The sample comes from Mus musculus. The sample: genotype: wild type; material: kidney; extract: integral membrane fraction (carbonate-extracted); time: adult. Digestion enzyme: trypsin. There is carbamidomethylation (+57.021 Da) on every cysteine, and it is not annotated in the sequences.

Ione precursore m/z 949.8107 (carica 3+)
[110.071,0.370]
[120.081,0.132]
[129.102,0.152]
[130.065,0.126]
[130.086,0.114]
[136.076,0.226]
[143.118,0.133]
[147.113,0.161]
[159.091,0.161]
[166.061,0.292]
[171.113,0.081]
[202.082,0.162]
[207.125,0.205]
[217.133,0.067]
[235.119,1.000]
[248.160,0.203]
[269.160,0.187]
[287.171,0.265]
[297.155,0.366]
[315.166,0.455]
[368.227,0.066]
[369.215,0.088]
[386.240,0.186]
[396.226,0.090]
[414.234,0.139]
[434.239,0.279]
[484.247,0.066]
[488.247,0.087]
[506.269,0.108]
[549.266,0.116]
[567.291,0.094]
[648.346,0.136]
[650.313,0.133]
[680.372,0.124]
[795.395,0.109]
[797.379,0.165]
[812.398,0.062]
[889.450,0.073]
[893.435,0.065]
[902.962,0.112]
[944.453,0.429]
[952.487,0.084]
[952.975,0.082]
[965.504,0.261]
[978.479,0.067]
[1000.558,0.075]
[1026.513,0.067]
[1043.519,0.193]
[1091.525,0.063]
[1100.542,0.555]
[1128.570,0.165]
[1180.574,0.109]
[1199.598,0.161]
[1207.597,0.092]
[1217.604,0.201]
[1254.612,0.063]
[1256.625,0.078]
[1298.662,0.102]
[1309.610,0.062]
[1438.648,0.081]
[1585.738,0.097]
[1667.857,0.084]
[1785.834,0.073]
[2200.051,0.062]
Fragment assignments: {"imm. H": 110.07, "imm. F": 120.08, "y1-H2O": 129.10, "y1-NH3": 130.09, "int(GI-CO)": 143.12, "y1": 147.11, "imm. W": 159.09, "int(GI)": 171.11, "b3": 202.08, "int(PH-CO)": 207.13, "int(PH)": 235.12, "y2": 248.16, "a4": 287.17, "b4-H2O": 297.16, "b4": 315.17, "a5": 386.24, "b5-H2O": 396.23, "b5": 414.23, "y3": 434.24, "y4": 549.27, "b7": 648.35, "y5": 650.31, "y6": 797.38, "y14 2+": 893.44, "b17 2+": 902.96, "y7": 944.45, "b18 2+": 952.49, "y16 2+": 978.48, "y8": 1043.52, "y18-H2O 2+": 1091.53, "y18 2+": 1100.54, "y9": 1180.57, "b22 2+": 1207.60, "y20 2+": 1217.60, "y10": 1309.61, "y11": 1438.65, "y12": 1585.74, "b16": 1667.86, "y14": 1785.83, "y18": 2200.05}
Sequences that fit:
- GGSLVPHPFGISLFEEHVFFTDWTK, near certain, 99%
Modified residues: none; Chemical formula: C137H191N31O36; Calculated mass: 2846.4068 Da; Protein match: Low-density lipoprotein receptor-related protein 2 (Lrp2, A2ARV4); Protein positions: 596-620; Protein's organism: Mus musculus; Neutral mass: 2846.410 Da; Order not fixed by the main ion series: G1-S3, P6-H7, P8-F9, G10-I11, S12-L13